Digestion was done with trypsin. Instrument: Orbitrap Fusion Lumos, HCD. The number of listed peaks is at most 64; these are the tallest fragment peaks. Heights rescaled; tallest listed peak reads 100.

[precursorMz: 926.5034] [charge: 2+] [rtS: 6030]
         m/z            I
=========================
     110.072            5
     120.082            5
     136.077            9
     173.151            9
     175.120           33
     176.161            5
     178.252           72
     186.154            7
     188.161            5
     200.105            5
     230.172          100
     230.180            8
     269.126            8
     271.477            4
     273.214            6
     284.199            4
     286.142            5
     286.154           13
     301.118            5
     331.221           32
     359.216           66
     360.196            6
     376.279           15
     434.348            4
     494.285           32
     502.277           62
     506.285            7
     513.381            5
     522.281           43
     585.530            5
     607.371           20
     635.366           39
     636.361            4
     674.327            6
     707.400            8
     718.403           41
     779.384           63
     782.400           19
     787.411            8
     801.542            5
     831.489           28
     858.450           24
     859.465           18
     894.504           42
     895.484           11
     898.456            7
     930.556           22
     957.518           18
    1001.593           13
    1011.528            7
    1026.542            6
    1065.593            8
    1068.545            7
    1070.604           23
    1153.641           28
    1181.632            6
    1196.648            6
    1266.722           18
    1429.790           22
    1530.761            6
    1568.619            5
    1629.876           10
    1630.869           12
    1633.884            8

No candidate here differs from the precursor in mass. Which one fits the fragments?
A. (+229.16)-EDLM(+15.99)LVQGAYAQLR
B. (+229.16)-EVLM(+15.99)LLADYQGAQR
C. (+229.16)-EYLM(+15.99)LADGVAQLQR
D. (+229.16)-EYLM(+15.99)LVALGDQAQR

(D)
Matching b and y ions: 2 for A, 4 for B, 8 for C and 13 for D.

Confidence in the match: secure, 99%
What each peak is: imm Y 136.077 | y1+ 175.120 | internal QA 200.105 | intact tag 230.172 | internal LVA 284.199 | internal LGD 286.142 | y2-NH3+ 286.154 | internal GDQ 301.118 | a1+ 331.221 | b1+ 359.216 | internal M(+15.99)LV 360.196 | a2+ 494.285 | y4+ 502.277 | b2+ 522.281 | a3+ 607.371 | b3+ 635.366 | y6+ 674.327 | b4-CH4SO+ 718.403 | b4+ 782.400 | y7+ 787.411 | b5-CH4SO+ 831.489 | y8+ 858.450 | prec-CH4SO++ 894.504 | b5+ 895.484 | b6-CH4SO+ 930.556 | y9+ 957.518 | b7-CH4SO+ 1001.593 | b7+ 1065.593 | y10+ 1070.604 | y11-CH4SO+ 1153.641 | y12-CH4SO+ 1266.722 | y13-CH4SO+ 1429.790